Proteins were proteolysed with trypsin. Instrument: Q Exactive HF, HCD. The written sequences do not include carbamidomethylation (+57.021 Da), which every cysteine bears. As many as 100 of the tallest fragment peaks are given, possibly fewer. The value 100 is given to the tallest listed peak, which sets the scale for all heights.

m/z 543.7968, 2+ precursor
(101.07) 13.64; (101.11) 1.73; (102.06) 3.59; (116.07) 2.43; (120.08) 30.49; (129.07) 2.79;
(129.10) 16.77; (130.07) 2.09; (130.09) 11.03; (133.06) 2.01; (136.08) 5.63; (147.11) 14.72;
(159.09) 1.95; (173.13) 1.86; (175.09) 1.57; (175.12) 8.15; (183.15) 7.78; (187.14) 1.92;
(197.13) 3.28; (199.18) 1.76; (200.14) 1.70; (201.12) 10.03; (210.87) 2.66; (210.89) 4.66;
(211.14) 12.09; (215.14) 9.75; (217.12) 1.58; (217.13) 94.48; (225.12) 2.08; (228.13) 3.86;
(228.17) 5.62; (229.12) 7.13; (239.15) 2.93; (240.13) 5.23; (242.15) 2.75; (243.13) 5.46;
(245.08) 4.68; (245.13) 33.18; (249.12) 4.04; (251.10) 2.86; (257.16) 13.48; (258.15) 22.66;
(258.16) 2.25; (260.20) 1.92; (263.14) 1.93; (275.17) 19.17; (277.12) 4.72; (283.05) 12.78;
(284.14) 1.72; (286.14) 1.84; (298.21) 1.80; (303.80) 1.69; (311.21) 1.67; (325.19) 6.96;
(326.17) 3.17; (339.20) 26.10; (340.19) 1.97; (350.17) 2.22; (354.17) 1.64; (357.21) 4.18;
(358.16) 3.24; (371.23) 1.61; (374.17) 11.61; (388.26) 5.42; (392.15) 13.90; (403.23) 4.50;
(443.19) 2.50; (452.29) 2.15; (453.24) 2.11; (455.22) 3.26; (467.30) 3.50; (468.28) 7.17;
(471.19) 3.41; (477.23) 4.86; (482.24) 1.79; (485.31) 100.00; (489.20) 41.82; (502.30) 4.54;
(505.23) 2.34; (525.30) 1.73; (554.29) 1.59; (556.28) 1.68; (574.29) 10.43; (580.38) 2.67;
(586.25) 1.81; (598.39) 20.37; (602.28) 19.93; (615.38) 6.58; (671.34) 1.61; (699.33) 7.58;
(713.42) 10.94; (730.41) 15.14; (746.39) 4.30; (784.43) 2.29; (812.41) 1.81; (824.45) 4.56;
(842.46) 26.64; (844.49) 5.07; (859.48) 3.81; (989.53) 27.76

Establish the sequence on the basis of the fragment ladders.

The precursor, m/z 543.7968 with charge state 2+, has neutral mass 1085.579 Da.

y ladder, starting at 19.018 for water plus a proton, read from the C-terminus:
y1 147.11: +128.09 = K
y2 275.17: +128.06 = Q
y3 388.26: +113.09 = L/I
y4 485.31: +97.05 = P
y5 598.39: +113.08 = L/I
y6 713.42: +115.03 = D
y7 842.46: +129.04 = E
y8 989.53: +147.07 = F
Whole peptide (MH+) minus the last y ion: 97.06 = P

In the b series, reading runs from the N-terminus and begins at a proton (1.007):
b2 245.13: +244.12 = maybe F + P, or L/I + M; order not shown
b3 374.17: +129.04 = E
b4 489.20: +115.03 = D
b5 602.28: +113.08 = L/I
b6 699.33: +97.05 = P
b7 812.41: +113.08 = L/I
Interval from the last b ion to the full peptide (MH+ less H2O): 256.17 = maybe K + Q; order not shown

We match the spectrum to PFEDIPLQK, calculated mass 1085.576 Da. The steps do not tell L from I, so the letters chosen there are not shown by the ladders.

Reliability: 99%
Peak annotations: 485.31 y4; 217.13 a2; 489.20 b4; 245.13 b2; 120.08 immonium F; 989.53 y8; 842.46 y7; 339.20 int. PLQ; 258.15 y2-NH3; 598.39 y5; 602.28 b5; 275.17 y2; 129.10 y1-H2O; 147.11 y1; 392.15 int. FED; 101.07 immonium Q; 257.16 y2-H2O; 211.14 int. IP; 374.17 b3; 130.09 y1-NH3; 713.42 y6; 574.29 a5; 201.12 int. DI-CO; 183.15 int. IP-CO; 699.33 b6; 468.28 y4-NH3; 229.12 int. DI; 388.26 y3; 277.12 int. FE; 245.08 int. ED; 824.45 y7-H2O; 357.21 y6^2; 249.12 int. FE-CO; 102.06 immonium E; 467.30 y4-H2O; 471.19 b4-H2O; 455.22 int. EDIP; 358.16 int. EDI; 326.17 int. DIP; 242.15 int. LQ; 505.23 int. FEDI; 784.43 a7; 452.29 int. IPLQ; 812.41 b7; 101.11 immonium K; 671.34 a6; 371.23 y3-NH3